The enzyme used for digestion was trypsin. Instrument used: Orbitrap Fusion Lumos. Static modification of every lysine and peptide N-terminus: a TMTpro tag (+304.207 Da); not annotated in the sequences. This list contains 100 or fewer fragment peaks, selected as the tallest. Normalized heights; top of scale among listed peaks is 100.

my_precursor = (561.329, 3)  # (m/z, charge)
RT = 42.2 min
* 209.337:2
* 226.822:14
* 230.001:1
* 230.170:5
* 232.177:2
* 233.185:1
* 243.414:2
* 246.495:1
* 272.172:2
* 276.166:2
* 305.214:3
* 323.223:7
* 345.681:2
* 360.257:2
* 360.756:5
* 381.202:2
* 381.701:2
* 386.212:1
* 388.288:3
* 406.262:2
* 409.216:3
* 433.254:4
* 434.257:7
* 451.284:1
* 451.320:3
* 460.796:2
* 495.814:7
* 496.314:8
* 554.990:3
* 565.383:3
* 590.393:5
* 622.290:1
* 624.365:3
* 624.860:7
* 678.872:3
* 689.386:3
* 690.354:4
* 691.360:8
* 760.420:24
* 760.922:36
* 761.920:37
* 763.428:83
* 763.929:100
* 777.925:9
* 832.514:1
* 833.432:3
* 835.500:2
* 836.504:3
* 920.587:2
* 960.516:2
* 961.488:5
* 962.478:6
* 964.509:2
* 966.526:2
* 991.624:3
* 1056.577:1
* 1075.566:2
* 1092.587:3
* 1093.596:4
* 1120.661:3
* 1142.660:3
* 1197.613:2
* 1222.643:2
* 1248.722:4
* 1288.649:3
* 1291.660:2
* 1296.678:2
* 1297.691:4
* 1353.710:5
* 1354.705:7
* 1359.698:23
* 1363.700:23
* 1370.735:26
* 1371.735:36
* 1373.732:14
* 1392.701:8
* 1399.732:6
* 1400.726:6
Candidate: EQEAAELKR
Confidence: 90%
Close rivals: -
PTMs: only the fixed ones
Theoretical neutral mass: 1680.9656 Da
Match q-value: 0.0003
Observed mass: 1680.965 Da
Stretches of unproven order: K8-R9
Fragment assignments: y_3^2+ = 360.76 | y_5 = 920.59 | y_5^2+ = 460.80 | y_6 = 991.62 | y_6^2+ = 496.31 | y_7 = 1120.66 | y_8 = 1248.72 | y_8^2+ = 624.86 | b_1 = 434.26 | b_3 = 691.36 | b_5 = 833.43 | b_6 = 962.48 | b_7 = 1075.57 | y_2-NH3 = 590.39 | y_4-NH3 = 832.51 | a_1 = 406.26 | tag ion = 305.21